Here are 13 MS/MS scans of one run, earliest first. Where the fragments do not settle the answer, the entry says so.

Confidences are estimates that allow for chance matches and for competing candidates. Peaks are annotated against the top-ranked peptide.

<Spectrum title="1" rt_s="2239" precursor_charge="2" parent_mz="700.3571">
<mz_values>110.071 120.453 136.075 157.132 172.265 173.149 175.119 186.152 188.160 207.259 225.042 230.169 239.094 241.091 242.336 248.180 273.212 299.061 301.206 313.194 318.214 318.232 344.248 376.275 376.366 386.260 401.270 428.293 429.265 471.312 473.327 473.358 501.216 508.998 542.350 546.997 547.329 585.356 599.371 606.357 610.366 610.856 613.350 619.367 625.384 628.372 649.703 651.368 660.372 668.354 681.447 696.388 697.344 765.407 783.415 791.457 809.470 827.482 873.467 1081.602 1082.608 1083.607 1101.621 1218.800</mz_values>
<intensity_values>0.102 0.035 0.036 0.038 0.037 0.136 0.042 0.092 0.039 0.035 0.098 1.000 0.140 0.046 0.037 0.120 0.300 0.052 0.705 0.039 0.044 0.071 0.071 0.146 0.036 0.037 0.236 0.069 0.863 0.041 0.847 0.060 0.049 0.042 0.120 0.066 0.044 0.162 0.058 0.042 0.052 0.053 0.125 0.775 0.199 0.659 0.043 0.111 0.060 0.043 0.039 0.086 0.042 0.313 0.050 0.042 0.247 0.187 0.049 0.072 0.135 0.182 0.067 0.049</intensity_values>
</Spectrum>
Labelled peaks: whole tag 230.169 | b2 429.265 | y2 473.327 | b1 301.206 | a1 273.212 | a2 401.270 | a4 585.356 | y1 376.275 | b4 613.350 | y3-H3PO4 542.350 | precursor-H3PO4++ 651.368 | b5-CH4SO 696.388 | y6-H3PO4 873.467 | precursor-CH4SO++ 668.354
Leading candidate: [+229.1629]-AQPSM[+15.9949]S[+79.9663]PK[+229.1629]
Confidence: very strong
Close rivals: -
Formula: C51[13C]8H101N12[15N]2O20PS | Calculated mass: 1398.6984 Da | Share of listed intensity explained: 48% | Protein match: Cytoplasmic 60S subunit biogenesis factor ZNF622 (ZNF622, Q969S3) | Residues: 138-145 | Precursor neutral mass: 1398.700 Da

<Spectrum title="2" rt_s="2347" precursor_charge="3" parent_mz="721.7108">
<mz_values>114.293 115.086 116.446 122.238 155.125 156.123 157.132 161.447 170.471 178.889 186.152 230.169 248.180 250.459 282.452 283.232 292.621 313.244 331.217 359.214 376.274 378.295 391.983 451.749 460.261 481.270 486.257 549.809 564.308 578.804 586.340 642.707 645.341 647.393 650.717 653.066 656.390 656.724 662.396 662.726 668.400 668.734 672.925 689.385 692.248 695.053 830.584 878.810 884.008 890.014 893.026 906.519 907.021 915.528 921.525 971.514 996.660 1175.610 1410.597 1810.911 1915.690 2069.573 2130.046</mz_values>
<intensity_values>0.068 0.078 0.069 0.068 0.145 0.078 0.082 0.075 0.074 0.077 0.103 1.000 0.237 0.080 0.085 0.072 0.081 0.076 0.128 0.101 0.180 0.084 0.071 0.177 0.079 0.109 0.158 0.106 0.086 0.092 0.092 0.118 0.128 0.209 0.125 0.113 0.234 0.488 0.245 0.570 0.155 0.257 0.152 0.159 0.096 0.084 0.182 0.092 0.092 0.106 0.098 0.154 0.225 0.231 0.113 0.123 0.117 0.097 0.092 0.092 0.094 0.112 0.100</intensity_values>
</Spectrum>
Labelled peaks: whole tag 230.169 | y3 830.584 | y1 376.274 | b6++ 451.749 | b7-H3PO4++ 486.257 | a1 331.217 | b4 645.341 | b7-H3PO4 971.514 | y5-H3PO4 996.660 | b1 359.214 | b2 460.261
Leading candidate: [+229.1629]-ETGQTRS[+79.9663]PS[+79.9663]PK[+229.1629]K[+229.1629]
Confidence: strong
Close rivals: -
Formula: C78[13C]12H156N21[15N]3O32P2 | Calculated mass: 2162.1106 Da | Share of listed intensity explained: 26% | Protein match: Pre-mRNA-splicing factor CWC25 homolog (CWC25, Q9NXE8) | Residues: 310-321 | Precursor neutral mass: 2162.111 Da

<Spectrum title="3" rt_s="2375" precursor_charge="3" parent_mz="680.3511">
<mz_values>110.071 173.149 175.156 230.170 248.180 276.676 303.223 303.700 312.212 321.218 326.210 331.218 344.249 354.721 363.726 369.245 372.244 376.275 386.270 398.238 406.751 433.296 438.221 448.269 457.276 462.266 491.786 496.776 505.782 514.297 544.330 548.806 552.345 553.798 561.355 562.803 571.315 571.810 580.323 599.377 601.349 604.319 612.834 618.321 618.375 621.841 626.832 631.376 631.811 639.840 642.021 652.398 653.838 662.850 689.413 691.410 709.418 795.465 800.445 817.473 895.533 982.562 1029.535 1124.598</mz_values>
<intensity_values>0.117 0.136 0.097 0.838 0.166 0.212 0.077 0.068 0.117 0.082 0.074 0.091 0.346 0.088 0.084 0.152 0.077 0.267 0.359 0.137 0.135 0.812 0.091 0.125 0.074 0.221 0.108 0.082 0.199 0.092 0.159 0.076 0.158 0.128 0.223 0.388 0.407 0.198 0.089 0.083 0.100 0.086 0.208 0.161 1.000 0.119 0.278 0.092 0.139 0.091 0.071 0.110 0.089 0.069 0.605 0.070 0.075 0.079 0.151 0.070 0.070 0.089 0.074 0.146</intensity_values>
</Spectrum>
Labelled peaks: y4 618.375 | whole tag 230.170 | y2 433.296 | y5 689.413 | b9-H3PO4++ 562.803 | b1 386.270 | b10-H3PO4++ 626.832 | y1 376.275 | y3 561.355 | b7-H3PO4++ 462.266 | b3-H3PO4++ 276.676 | b8-H3PO4++ 505.782 | y3-NH3 544.330 | b3-H3PO4 552.345 | y6-NH3 800.445 | b9-H3PO4 1124.598 | b6-H3PO4++ 398.238 | y4-NH3 601.349 | b6-H2O++ 438.221 | b5-H3PO4++ 354.721 | b6-H3PO4 795.465 | b4-H3PO4++ 326.210 | y6 817.473
Leading candidate: [+229.1629]-RPS[+79.9663]VGSQSNQAGQGK[+229.1629]
Confidence: moderate
Close rivals: [+229.1629]-RPSVGS[+79.9663]QSNQAGQGK[+229.1629] (very weak)
Protein match: Histone lysine demethylase PHF8 (PHF8, Q9UPP1) | Residues: 1019-1033 | Precursor neutral mass: 2038.031 Da

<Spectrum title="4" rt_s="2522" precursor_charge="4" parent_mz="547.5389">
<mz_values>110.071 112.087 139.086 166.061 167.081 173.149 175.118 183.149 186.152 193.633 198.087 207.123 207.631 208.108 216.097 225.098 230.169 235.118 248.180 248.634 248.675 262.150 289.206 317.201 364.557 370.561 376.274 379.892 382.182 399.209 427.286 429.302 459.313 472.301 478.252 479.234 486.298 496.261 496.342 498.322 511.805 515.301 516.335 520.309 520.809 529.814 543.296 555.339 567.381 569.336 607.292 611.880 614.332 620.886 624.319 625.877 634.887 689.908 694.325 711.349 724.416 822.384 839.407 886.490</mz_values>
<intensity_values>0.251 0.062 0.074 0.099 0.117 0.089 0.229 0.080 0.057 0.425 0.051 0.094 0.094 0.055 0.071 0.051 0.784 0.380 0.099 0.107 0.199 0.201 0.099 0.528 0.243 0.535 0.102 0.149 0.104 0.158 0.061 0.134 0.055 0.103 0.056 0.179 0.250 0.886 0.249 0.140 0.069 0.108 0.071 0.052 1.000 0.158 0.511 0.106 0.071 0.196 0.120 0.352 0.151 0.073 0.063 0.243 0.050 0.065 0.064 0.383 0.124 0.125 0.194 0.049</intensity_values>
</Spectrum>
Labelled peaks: b6-H3PO4++ 520.809 | y4 496.261 | whole tag 230.169 | b1 317.201 | b3 543.296 | y6 711.349 | int. PH 235.118 | imm. H 110.071 | b5++ 486.298 | b8-H3PO4++ 625.877 | y1 175.118 | y2 262.150 | b7-H3PO4++ 569.336 | y7 839.407 | y4-NH3 479.234 | y3 399.209 | b4 614.332 | int. AK[+229.1629] 429.302 | y7-NH3 822.384 | y5-NH3 607.292 | a3 515.301 | y4++ 248.634 | y3-NH3 382.182 | a1 289.206 | int. PH-CO 207.123 | int. QS 216.097 | b9-H3PO4++ 689.908 | y6-NH3 694.325 | y5 624.319 | imm. R-NH3 112.087 | y4-H2O 478.252 | int. QS-H2O 198.087 | int. HS 225.098
Leading candidate: [+229.1629]-SPEAK[+229.1629]S[+79.9663]PLQSQPHSR
Confidence: very strong
Close rivals: -
Formula: C85[13C]8H154N25[15N]2O31P | Calculated mass: 2186.1251 Da | Share of listed intensity explained: 65% | Protein match: Ena/VASP-like protein (EVL, Q9UI08) | Residues: 349-363 | Precursor neutral mass: 2186.126 Da

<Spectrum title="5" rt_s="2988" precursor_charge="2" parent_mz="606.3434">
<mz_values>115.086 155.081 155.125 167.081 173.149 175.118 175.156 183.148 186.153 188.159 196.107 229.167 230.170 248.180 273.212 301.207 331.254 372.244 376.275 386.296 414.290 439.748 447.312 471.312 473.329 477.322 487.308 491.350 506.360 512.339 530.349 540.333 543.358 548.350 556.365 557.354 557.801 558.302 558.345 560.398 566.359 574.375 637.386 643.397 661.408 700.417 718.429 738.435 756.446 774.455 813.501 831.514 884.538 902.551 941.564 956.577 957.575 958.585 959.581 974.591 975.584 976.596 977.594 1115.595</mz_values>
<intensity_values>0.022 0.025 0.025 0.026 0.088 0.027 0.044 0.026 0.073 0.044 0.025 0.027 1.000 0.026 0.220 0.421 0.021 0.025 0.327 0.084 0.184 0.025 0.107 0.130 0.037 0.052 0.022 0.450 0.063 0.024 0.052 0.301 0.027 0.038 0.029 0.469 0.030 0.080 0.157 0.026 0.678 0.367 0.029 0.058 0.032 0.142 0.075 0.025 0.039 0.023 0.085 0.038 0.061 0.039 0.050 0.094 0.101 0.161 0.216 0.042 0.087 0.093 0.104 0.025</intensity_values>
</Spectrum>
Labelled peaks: whole tag 230.170 | precursor-H3PO4++ 557.354 | b1 301.207 | y3 574.375 | y1 376.275 | b4-H3PO4 540.333 | a1 273.212 | b2 414.290 | y5-H3PO4 700.417 | b3 471.312 | y6-H3PO4 813.501 | a2 386.296 | y4-H3PO4 643.397 | y2 477.322 | y3-H2O 556.365 | b5-H3PO4 637.386 | b6-H3PO4 738.435
Leading candidate: [+229.1629]-ALGS[+79.9663]PTK[+229.1629]
Confidence: very strong
Close rivals: -
Formula: C45[13C]8H93N10[15N]2O17P | Calculated mass: 1210.6728 Da | Share of listed intensity explained: 52% | Protein match: N-acetylneuraminate-9-phosphate synthase (NANS, Q9NR45) | Residues: 272-278 | Precursor neutral mass: 1210.672 Da

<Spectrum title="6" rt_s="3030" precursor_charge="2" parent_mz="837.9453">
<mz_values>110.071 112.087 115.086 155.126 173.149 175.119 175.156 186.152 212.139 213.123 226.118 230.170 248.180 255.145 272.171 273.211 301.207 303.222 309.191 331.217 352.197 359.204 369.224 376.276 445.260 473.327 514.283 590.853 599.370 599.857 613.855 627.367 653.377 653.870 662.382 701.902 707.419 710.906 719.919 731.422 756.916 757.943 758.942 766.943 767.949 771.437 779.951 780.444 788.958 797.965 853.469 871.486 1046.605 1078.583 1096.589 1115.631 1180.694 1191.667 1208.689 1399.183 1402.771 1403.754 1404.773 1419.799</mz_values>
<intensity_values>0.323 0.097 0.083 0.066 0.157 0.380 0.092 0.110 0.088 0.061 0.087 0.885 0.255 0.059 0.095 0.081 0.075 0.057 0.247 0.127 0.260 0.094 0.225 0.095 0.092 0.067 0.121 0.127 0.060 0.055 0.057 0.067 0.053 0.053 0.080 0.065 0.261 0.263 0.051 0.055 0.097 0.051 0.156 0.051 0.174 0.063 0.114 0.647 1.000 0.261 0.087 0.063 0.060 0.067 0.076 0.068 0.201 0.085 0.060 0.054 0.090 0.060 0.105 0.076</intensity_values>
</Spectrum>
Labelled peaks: precursor-H3PO4++ 788.958 | whole tag 230.170 | y1 175.119 | y7 707.419 | y3-NH3 352.197 | y3 369.224 | b1 331.217 | b3-H3PO4 514.283 | imm. R-NH3 112.087 | y2 272.171 | b2 445.260 | int. PGA 226.118 | b4-H3PO4 627.367 | b12-H3PO4++ 701.902 | b10-H3PO4 1208.689 | y10-NH3 1046.605 | y2-NH3 255.145 | a1 303.222 | b11-H3PO4++ 653.377
Leading candidate: [+229.1629]-TNS[+79.9663]LSRPGALPPR
Confidence: strong
Close rivals: -
Formula: C66[13C]4H121N21[15N]O23P | Calculated mass: 1673.8817 Da | Share of listed intensity explained: 43% | Protein match: SH3 domain-containing kinase-binding protein 1 (SH3KBP1, Q96B97) | Residues: 408-420 | Precursor neutral mass: 1673.876 Da

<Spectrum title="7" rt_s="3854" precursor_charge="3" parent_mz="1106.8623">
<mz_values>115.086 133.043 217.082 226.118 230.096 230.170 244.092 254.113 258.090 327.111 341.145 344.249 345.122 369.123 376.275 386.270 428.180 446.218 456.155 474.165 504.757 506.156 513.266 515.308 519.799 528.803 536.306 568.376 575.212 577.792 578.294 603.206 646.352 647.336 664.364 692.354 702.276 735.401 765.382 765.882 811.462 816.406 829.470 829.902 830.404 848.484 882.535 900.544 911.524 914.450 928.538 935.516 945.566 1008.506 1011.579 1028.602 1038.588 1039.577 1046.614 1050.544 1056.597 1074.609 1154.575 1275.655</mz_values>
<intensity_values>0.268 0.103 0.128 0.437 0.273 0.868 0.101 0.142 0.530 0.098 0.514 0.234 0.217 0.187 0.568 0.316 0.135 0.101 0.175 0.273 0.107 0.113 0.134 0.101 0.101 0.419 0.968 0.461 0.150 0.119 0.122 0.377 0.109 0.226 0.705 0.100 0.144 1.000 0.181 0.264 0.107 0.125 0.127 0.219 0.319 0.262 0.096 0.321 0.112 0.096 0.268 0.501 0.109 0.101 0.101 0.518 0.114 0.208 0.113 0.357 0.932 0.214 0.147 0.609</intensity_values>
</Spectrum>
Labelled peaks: y4 735.401 | y2 536.306 | b8-H3PO4 1056.597 | whole tag 230.170 | y3 664.364 | y9 1275.655 | y1 376.275 | int. PC[+57.0215] 258.090 | int. PQD 341.145 | y6 935.516 | b3-H2O 568.376 | int. QP 226.118 | b8-H3PO4++ 528.803 | int. PC[+57.0215]SEE 603.206 | y7 1050.544 | b13-H3PO4++ M+1 830.404 | b1 386.270 | int. PC[+57.0215]-CO 230.096 | int. PC[+57.0215]SE 474.165 | b7-H3PO4 928.538 | b12-H3PO4++ M+1 765.882 | y5 848.484 | y3-NH3 647.336 | b13-H3PO4++ 829.902 | int. PC[+57.0215]S 345.122 | b12-H3PO4++ 765.382 | b8 1154.575 | int. PC[+57.0215]SEEV 702.276 | int. PQDS 428.180 | int. SE 217.082 | b6-H3PO4 829.470 | b8++ M+1 578.294 | b8++ 577.792 | int. C[+57.0215]SEE 506.156 | y3-H2O 646.352 | b7-H2O++ 504.757 | imm. C(cam) 133.043 | b7-H2O 1008.506 | int. QD 244.092 | int. PC[+57.0215]S-H2O 327.111
Leading candidate: [+229.1629]-RISSS[+79.9663]SVQPC[+57.0215]SEEVSTPQDSLAQC[+57.0215]K[+229.1629]
Confidence: very weak
Close rivals: [+229.1629]-RIS[+79.9663]SSSVQPC[+57.0215]SEEVSTPQDSLAQC[+57.0215]K[+229.1629] (very weak); [+229.1629]-RISS[+79.9663]SSVQPC[+57.0215]SEEVSTPQDSLAQC[+57.0215]K[+229.1629] (very weak); [+229.1629]-RISSSS[+79.9663]VQPC[+57.0215]SEEVSTPQDSLAQC[+57.0215]K[+229.1629] (very weak)
Protein match: Probable helicase with zinc finger domain (HELZ, P42694) | Residues: 1761-1785 | Precursor neutral mass: 3317.565 Da

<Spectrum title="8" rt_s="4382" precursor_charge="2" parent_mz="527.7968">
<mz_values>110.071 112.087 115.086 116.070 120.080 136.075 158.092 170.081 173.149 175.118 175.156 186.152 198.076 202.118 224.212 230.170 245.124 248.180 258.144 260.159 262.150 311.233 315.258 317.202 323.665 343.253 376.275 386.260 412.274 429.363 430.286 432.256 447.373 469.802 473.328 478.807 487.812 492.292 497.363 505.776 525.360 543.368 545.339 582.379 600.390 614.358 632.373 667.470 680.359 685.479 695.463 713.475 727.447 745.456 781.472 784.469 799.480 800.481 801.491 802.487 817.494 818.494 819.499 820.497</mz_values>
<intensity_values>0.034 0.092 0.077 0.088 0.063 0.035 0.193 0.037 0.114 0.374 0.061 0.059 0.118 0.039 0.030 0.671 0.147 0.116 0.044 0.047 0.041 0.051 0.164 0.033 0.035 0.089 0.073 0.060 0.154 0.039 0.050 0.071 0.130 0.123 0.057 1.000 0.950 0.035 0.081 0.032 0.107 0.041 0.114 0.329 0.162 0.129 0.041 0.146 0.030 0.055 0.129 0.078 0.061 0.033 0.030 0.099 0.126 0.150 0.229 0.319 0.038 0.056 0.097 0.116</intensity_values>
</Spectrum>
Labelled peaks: precursor-H3PO4++ 478.807 | whole tag 230.170 | y1 175.118 | b4-H3PO4 582.379 | y1-NH3 158.092 | a1 315.258 | b2-H3PO4 412.274 | y2-NH3 245.124 | y6-H3PO4 614.358 | b5-H3PO4 695.463 | y5 545.339 | b3-H3PO4 525.360 | imm. R-NH3 112.087 | b1 343.253 | y4 432.256 | int. GLS 258.144 | y2 262.150 | b4 680.359
Leading candidate: [+229.1629]-LS[+79.9663]LGLSR
Confidence: very strong
Close rivals: -
Formula: C40[13C]4H81N11[15N]O15P | Calculated mass: 1053.5787 Da | Share of listed intensity explained: 46% | Precursor neutral mass: 1053.579 Da

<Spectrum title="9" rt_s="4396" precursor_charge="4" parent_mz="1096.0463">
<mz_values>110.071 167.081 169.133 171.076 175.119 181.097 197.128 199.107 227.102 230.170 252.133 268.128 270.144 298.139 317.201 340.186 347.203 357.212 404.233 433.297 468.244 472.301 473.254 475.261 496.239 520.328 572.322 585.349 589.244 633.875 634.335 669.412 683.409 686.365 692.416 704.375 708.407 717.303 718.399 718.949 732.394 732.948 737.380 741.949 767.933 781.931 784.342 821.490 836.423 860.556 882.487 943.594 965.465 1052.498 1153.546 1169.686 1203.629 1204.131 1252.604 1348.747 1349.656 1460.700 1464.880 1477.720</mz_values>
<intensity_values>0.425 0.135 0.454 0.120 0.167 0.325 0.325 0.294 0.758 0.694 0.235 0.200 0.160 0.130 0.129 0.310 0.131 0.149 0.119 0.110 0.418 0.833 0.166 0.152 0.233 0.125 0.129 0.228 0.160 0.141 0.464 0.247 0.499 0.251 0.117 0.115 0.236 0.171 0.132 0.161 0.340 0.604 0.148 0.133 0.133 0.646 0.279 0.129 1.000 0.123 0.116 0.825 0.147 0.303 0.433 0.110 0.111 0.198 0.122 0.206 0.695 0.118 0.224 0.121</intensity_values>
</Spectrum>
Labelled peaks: whole tag 230.170 | imm. H 110.071 | b5 784.342 | b5-H3PO4 686.365 | y5 708.407 | y11 1348.747 | y18++ M+1 1204.131 | b3-H3PO4 473.254 | b1 317.201 | b4-H3PO4 572.322 | y6 821.490 | y3 520.328 | b2 404.233 | b7-H3PO4 882.487 | y18++ 1203.629 | y2 433.297
Leading candidate: [+229.1629]-SSS[+79.9663]VNPVLEETHEGEAPGC[+57.0215]EEQK[+229.1629]PTSEILSTSGK[+229.1629]
Confidence: strong
Close rivals: -
Formula: C173[13C]12H302N44[15N]3O70PS | Calculated mass: 4380.1289 Da | Share of listed intensity explained: 19% | Protein match: Thiamine transporter 2 (SLC19A3, Q9BZV2) | Residues: 210-243 | Precursor neutral mass: 4380.156 Da

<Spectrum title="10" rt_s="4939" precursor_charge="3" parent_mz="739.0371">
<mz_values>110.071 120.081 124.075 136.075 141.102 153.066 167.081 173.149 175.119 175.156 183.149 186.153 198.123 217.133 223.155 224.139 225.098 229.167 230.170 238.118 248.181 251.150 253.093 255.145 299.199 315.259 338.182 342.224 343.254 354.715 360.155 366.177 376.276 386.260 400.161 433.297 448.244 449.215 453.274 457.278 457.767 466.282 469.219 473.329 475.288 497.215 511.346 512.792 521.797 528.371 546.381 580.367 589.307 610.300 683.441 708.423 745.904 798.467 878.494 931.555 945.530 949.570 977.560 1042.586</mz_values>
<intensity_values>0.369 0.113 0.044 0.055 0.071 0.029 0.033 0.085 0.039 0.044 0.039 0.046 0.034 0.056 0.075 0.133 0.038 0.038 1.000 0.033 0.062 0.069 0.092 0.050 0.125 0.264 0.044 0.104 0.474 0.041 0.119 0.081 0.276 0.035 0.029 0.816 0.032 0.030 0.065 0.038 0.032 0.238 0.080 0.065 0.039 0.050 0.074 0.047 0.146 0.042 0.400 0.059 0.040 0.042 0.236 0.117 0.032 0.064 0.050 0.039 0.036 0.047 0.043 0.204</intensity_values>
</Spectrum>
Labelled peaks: whole tag 230.170 | y2 433.297 | b1 343.254 | y3 546.381 | imm. H 110.071 | y1 376.276 | a1 315.259 | y4 683.441 | y7 1042.586 | y7++ 521.797 | int. PFD 360.155 | b5-H3PO4 708.423 | imm. F 120.081 | y4++ 342.224 | int. DH 253.093 | int. DHL 366.177 | int. HL-CO 223.155 | b3 511.346 | int. HL 251.150 | y5 798.467 | b4-H3PO4 580.367 | int. PFDH 497.215 | y7-H2O++ 512.792 | y3-H2O 528.371 | int. PFDHL 610.300 | int. DH-CO 225.098 | y6 945.530 | int. FDH 400.161
Leading candidate: [+229.1629]-IPAS[+79.9663]QTS[+79.9663]VPFDHLGK[+229.1629]
Confidence: weak
Close rivals: [+229.1629]-IPAS[+79.9663]QT[+79.9663]SVPFDHLGK[+229.1629] (weak)
Protein match: Casein kinase I isoform epsilon (CSNK1E, P49674) | Residues: 402-416 | Precursor neutral mass: 2214.089 Da

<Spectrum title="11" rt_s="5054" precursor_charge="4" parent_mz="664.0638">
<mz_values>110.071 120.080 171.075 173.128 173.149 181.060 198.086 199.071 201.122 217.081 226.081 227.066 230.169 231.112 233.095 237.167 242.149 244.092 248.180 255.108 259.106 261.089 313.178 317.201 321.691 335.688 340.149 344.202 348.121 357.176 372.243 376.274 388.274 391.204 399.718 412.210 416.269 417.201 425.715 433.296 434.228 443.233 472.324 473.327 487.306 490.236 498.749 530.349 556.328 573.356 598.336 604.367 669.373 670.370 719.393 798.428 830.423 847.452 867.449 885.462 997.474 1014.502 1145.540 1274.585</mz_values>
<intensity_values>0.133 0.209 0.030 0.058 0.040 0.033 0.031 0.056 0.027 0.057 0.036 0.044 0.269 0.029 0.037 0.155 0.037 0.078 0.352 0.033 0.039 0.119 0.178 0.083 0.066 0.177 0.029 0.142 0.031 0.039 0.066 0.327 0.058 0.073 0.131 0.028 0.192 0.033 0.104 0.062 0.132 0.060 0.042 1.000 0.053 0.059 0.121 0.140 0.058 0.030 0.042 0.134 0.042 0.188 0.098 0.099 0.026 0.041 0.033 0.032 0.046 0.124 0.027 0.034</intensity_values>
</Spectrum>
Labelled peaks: y2 473.327 | y1 376.274 | whole tag 230.169 | imm. F 120.080 | b2 416.269 | b5-H3PO4 670.370 | y2++ 237.167 | y3 604.367 | b8-H3PO4 1014.502 | int. EM 261.089 | b6-H3PO4 798.428 | y4 719.393 | b1 317.201 | int. QD 244.092 | a2 388.274 | b4-H3PO4 556.328 | int. SL-CO 173.128 | int. SE 217.081 | int. SE-H2O 199.071 | b3 487.306 | y5 847.452 | int. LQD 357.176 | int. EM-CO 233.095 | int. LQ 242.149 | b10-H3PO4 1274.585 | b7-H3PO4 885.462 | int. SEM 348.121 | int. SL 201.122 | b9-H3PO4 1145.540 | y5-NH3 830.423
Leading candidate: [+229.1629]-SVAS[+79.9663]NQSEMEFSSLQDMPK[+229.1629]
Confidence: very strong
Close rivals: -
Formula: C103[13C]8H180N25[15N]2O41PS2 | Calculated mass: 2652.2218 Da | Share of listed intensity explained: 59% | Protein match: Cell cycle and apoptosis regulator protein 2 (CCAR2, Q8N163) | Residues: 675-693 | Precursor neutral mass: 2652.226 Da

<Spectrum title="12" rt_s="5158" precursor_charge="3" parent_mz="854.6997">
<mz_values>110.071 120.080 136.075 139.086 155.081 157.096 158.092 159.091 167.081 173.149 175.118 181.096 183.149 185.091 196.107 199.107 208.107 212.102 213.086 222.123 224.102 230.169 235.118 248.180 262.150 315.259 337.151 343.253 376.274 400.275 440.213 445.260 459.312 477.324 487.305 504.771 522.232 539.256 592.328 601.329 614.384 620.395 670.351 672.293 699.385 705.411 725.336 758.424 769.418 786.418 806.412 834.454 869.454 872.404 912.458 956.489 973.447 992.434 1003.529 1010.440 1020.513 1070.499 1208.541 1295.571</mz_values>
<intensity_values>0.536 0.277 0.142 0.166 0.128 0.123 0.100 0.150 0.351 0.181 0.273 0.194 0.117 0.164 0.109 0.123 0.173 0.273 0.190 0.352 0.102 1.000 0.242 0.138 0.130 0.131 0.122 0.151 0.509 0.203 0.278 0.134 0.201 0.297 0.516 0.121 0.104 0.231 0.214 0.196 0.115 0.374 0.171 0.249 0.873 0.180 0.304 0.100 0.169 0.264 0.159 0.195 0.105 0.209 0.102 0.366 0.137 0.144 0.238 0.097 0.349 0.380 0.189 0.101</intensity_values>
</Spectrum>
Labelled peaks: whole tag 230.169 | b5 699.385 | b3 487.305 | y8 1070.499 | b8-H3PO4 956.489 | y5 725.336 | imm. F 120.080 | y1 175.118 | b6 786.418 | y4 539.256 | y6 872.404 | b2 400.275 | a3 459.312 | b1 343.253 | imm. W 159.091 | imm. Y 136.075 | y7 973.447 | a1 315.259 | y2 262.150 | b7-H2O 869.454 | y4-NH3 522.232 | a6 758.424 | y1-NH3 158.092
Leading candidate: [+229.1629]-LGSPDSTS[+79.9663]PSSS[+79.9663]PTFWNYSR
Confidence: weak
Close rivals: [+229.1629]-LGSPDST[+79.9663]SPSSS[+79.9663]PTFWNYSR (very weak); [+229.1629]-LGSPDSTS[+79.9663]PSS[+79.9663]SPTFWNYSR (very weak); [+229.1629]-LGSPDSTS[+79.9663]PS[+79.9663]SSPTFWNYSR (very weak)
Precursor neutral mass: 2561.077 Da

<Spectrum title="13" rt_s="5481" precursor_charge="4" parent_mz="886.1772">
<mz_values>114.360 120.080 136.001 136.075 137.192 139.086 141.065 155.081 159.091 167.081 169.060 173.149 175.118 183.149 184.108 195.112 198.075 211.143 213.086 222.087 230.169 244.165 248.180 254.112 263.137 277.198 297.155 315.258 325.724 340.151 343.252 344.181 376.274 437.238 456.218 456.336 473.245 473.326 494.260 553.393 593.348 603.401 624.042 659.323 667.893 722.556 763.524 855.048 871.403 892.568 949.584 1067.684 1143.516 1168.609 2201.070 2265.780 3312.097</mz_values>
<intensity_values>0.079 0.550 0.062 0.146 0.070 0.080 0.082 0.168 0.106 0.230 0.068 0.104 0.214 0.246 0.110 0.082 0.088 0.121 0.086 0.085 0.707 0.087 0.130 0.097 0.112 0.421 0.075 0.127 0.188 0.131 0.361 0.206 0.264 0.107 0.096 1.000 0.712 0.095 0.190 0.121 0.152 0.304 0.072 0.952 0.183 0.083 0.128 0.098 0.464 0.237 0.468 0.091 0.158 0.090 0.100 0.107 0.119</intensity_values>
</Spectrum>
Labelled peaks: b2 456.336 | y6 659.323 | y5 473.245 | whole tag 230.169 | b7 949.584 | y8 871.403 | b1 343.252 | int. LP-CO 183.149 | b6 892.568 | y1 175.118 | int. PPLEG 494.260 | int. GP 155.081 | y11 1143.516 | b5 763.524 | a1 315.258 | int. LP 211.143 | b3 553.393 | int. PPLE 437.238 | imm. W 159.091 | y5-NH3 456.218 | int. PD 213.086 | int. PP 195.112 | int. PAQ 297.155
Leading candidate: [+229.1629]-ILPPLEGPPAQAS[+79.9663]PSSTM[+15.9949]LGEGSQPDWPGGSR
Confidence: weak
Close rivals: [+229.1629]-ILPPLEGPPAQASPS[+79.9663]STM[+15.9949]LGEGSQPDWPGGSR (very weak); [+229.1629]-ILPPLEGPPAQASPSS[+79.9663]TM[+15.9949]LGEGSQPDWPGGSR (very weak); [+229.1629]-ILPPLEGPPAQASPSST[+79.9663]M[+15.9949]LGEGSQPDWPGGSR (very weak)
Protein match: E3 ubiquitin-protein ligase Jade-2 (JADE2, Q9NQC1) | Residues: 105-136 | Precursor neutral mass: 3540.680 Da

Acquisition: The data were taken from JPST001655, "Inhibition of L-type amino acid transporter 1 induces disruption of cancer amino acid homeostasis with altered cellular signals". Organism: Homo sapiens. Experimental condition: material: biliary tract cancer cells; strain: KKU-100; time: 15 min; extract: Fe(III)-IMAC phosphopeptide enrichment. Protease for the digest: trypsin. Note that the instrument was Q Exactive.